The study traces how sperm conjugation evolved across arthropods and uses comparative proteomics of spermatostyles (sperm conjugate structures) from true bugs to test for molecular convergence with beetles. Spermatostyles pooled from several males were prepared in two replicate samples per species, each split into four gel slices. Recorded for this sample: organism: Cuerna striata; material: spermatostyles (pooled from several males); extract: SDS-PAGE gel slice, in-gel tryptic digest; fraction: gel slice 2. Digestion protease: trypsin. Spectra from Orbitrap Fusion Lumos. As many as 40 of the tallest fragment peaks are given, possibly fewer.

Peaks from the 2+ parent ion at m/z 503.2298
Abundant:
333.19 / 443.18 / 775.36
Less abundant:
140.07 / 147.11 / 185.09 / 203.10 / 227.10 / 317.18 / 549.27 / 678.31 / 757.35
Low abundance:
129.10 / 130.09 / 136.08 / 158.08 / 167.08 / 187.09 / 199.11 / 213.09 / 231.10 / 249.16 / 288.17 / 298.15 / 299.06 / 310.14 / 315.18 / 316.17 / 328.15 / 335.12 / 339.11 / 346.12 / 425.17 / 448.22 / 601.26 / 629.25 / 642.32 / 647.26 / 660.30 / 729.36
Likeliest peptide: ETPETDWK (confidence 99%)
Error: -0.0 ppm
What each peak is: [(147.11, "y1"), (333.19, "y2"), (448.22, "y3"), (549.27, "y4"), (678.31, "y5"), (775.36, "y6"), (231.10, "b2"), (328.15, "b3"), (129.10, "y1-H2O"), (130.09, "y1-NH3"), (315.18, "y2-H2O"), (316.17, "y2-NH3"), (660.30, "y5-H2O"), (757.35, "y6-H2O"), (213.09, "b2-H2O"), (310.14, "b3-H2O"), (203.10, "a2"), (199.11, "internal TP"), (227.10, "internal PE"), (346.12, "internal ETD"), (443.18, "internal PETD"), (629.25, "internal PETDW")]